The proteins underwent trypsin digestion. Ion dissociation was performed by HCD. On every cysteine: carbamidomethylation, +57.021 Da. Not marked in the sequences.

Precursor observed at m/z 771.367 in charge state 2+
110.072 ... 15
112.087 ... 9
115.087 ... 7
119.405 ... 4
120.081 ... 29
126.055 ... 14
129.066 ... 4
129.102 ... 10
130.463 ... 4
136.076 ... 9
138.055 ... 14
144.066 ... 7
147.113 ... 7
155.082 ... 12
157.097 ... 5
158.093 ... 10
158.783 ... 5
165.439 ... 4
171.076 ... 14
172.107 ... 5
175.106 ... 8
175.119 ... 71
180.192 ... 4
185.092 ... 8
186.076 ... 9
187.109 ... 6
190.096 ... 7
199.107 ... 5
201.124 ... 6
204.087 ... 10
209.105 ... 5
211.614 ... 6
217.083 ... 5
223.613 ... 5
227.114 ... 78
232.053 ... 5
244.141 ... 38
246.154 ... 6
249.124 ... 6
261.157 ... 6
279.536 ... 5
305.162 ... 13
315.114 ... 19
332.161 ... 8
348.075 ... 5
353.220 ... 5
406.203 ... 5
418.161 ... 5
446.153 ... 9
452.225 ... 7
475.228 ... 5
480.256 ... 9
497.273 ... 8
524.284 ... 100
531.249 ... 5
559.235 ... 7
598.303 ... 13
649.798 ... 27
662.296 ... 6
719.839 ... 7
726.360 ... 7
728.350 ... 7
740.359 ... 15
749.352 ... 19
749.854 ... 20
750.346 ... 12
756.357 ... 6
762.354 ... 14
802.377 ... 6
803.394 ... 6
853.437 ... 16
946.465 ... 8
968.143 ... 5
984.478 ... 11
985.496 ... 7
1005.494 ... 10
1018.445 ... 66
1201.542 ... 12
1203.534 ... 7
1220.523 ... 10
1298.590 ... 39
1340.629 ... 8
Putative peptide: SRPGCMITDTTFR
Conf.: high, 99%
Runners-up: none found
Molecular formula: C63H104N20O21S2
Calculated mass: 1540.7126 Da
Intensity explained: 58%
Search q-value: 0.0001
Order not shown by the fragments: S1-R2, G4-C5, T8-D9, T10-F12
Assigned peaks:
m/z 112.087: immonium R-NH3
m/z 120.081: immonium F
m/z 155.082: internal-PG
m/z 158.093: y1-NH3
m/z 175.119: y1
m/z 217.083: internal-TD
m/z 227.114: b2-NH3
m/z 244.141: b2
m/z 249.124: internal-TF
m/z 305.162: y2-NH3
m/z 315.114: internal-PGC
m/z 446.153: internal-PGCM
m/z 524.284: y4
m/z 559.235: internal-PGCMI
m/z 649.798: y11^2
m/z 740.359: y6
m/z 762.354: parent-H2O^2
m/z 802.377: b7
m/z 853.437: y7
m/z 984.478: y8
m/z 1018.445: b9
m/z 1201.542: y10
m/z 1298.590: y11